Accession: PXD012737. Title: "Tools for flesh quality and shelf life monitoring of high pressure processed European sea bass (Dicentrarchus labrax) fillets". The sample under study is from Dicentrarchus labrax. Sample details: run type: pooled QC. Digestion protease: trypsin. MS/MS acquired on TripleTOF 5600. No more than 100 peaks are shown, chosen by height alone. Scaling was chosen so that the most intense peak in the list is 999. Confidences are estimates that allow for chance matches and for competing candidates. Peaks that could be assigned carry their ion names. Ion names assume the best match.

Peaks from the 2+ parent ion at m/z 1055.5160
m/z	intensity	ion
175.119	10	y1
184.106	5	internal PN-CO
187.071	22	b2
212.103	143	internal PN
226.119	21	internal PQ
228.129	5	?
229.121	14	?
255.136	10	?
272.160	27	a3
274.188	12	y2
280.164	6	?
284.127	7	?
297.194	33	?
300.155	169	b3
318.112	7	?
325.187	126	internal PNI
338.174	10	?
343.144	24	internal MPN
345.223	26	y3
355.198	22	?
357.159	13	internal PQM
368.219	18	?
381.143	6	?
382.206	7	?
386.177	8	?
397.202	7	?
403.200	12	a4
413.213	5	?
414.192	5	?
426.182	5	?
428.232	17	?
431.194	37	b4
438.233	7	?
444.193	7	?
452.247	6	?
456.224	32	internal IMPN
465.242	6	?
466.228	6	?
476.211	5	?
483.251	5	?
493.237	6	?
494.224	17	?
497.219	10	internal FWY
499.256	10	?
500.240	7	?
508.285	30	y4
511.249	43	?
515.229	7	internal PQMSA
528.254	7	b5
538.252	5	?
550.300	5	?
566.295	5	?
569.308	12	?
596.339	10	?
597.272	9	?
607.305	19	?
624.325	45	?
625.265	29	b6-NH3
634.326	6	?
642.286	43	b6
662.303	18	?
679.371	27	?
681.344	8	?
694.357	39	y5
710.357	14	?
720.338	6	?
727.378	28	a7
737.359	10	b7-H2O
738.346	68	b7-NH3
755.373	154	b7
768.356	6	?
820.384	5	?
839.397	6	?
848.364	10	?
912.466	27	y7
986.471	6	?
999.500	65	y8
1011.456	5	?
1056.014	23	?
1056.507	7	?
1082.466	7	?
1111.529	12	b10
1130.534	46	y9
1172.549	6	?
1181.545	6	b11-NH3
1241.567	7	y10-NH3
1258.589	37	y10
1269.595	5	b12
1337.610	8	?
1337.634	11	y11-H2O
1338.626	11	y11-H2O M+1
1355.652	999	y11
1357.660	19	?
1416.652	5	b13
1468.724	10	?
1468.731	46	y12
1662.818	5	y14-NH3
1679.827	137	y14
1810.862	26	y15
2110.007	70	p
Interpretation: GEIMPNIPQMSAFWYAVR
ID confidence: 99%
Mods: none | Calculated mass: 2109.0176 Da | Explained intensity: 81% | Cleavages seen: 16 of 17 | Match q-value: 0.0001 | Protein: Maltose/maltodextrin-binding periplasmic protein (malE, P0AEX9) | Position in protein: 353-370 | Organism: Escherichia coli | Neutral mass: 2109.017 Da